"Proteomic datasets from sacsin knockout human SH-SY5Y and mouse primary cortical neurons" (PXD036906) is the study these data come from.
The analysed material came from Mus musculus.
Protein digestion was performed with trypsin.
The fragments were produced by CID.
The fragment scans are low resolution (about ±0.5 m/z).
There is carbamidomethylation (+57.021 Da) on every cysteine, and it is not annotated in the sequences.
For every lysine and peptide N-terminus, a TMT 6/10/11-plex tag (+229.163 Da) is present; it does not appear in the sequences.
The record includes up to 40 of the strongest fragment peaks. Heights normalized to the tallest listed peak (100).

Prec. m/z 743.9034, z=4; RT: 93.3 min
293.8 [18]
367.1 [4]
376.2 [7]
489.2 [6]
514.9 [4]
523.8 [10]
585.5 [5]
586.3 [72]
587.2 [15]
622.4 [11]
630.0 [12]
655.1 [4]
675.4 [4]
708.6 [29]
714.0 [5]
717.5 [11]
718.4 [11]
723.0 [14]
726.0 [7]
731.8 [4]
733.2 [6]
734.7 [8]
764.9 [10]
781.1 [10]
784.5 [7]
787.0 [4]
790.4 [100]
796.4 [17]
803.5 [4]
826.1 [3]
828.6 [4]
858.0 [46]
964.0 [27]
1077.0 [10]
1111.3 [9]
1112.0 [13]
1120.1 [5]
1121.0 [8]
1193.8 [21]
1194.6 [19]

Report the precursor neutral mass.
2971.584 Da = 4 × (m/z − 1.00728).

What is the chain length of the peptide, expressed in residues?
Peptide length = 21 residues.

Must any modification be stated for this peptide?
No, none to report.

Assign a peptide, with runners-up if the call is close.
RLEVTWQTPSTWPDPESFPLK - 99%

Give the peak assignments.
y3++ at 293.8, y1 at 376.2, y2 at 489.2, y7++ at 523.8, y3 at 586.3, y3 isotope at 587.2, b8++ at 622.4, y9++ at 630.0, y10-H2O++ at 714.0, y10++ at 723.0, y5-NH3 at 803.5, b5 at 828.6, b12++ at 858.0, b14++ at 964.0, b16++ at 1077.0, b17-NH3++ or b17-H2O++ at 1112.0, b17++ at 1121.0

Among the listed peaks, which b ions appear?
b5, b8, b12, b14, b16 and b17.

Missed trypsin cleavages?
1 in total, after R1.

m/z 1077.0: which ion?
m/z 1077.0, ion b16++, the first 16 residues (RLEVTWQTPSTWPDPE), charge 2+.

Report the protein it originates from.
Ciliary neurotrophic factor receptor subunit alpha (Cntfr, O88507), residues 221 to 241.